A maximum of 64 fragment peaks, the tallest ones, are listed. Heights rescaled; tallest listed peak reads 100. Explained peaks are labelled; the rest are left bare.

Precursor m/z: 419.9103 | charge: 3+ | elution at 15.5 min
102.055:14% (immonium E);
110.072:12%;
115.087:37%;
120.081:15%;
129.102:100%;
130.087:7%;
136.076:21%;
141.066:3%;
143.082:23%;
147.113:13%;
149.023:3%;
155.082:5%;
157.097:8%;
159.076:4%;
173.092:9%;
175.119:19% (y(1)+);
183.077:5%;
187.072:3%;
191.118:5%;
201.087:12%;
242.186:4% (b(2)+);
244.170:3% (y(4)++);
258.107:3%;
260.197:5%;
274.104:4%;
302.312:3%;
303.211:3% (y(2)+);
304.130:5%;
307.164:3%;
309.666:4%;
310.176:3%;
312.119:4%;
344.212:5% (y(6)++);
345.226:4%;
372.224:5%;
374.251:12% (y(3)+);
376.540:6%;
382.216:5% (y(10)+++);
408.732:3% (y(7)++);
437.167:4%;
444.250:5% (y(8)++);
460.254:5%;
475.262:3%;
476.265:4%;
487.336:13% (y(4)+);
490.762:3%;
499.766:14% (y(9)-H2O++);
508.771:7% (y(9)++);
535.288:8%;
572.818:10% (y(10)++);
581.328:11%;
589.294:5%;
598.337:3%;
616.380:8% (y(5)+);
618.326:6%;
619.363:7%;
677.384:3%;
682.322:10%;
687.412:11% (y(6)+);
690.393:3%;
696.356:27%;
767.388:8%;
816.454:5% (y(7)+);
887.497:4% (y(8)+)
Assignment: LKEAEAELAKR - 0.99
Mods: none
Theoretical neutral mass: 1256.7089 Da
Mass error: +0.2 ppm
Source protein: Uncharacterized protein (QR46_4451, A0A132NNC1)
Residues: 130-140
Species: Giardia duodenalis
Measured neutral mass: 1256.709 Da

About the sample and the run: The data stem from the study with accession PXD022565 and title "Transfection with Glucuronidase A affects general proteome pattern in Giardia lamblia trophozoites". Sample source (organism): Giardia duodenalis assemblage B. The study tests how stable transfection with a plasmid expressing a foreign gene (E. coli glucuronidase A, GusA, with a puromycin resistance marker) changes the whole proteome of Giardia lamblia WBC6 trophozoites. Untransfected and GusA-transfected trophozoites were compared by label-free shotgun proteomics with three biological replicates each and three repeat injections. Sample details: strain: WBC6; material: trophozoites; genotype: wild type (untransfected); medium: modified TYI-S-33. The proteins underwent trypsin digestion. Data were collected with HCD fragmentation on Q Exactive HF.